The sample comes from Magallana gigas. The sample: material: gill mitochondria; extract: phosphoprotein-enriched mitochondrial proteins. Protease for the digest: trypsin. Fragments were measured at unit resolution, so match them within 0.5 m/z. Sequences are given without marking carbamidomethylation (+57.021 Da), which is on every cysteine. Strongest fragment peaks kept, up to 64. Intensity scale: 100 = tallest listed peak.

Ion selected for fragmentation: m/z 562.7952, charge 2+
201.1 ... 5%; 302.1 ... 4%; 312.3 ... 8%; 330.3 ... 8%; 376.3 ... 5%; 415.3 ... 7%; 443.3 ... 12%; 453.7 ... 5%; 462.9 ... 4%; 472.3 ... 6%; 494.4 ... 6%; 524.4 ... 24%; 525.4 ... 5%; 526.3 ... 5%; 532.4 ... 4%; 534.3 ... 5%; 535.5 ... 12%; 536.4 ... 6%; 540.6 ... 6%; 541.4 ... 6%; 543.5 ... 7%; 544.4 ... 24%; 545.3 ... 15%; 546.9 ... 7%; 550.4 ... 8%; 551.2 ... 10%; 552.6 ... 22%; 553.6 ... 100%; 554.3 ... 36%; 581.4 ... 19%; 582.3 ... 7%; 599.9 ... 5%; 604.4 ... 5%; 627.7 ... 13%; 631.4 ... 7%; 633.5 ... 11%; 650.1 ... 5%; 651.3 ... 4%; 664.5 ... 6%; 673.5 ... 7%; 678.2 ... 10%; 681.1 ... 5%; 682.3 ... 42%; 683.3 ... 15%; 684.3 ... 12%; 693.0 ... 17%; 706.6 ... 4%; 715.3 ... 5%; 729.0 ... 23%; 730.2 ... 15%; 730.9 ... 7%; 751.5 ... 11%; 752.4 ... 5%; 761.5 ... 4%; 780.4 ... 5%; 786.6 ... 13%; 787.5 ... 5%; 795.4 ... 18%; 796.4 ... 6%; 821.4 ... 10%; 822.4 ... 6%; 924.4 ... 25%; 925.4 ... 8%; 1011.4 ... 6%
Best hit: LSEITSEFAK
Probability: 99%
Calculated monoisotopic mass: 1123.5761 Da
Precursor error: -0.2 ppm
Bonds covered: 5 of 9
Peak identities: {"y4": 494.4, "y5": 581.4, "y6": 682.3, "y7": 795.4, "y8": 924.4, "y8^2+": 462.9, "b3": 330.3, "b4": 443.3, "b5": 544.4, "b6": 631.4, "y6-18": 664.5, "b3-18": 312.3, "a3": 302.1, "a4": 415.3, "precursor-18^2+": 553.6, "y5 isotope": 582.3, "y6 isotope": 683.3, "y7 isotope": 796.4, "y8 isotope": 925.4}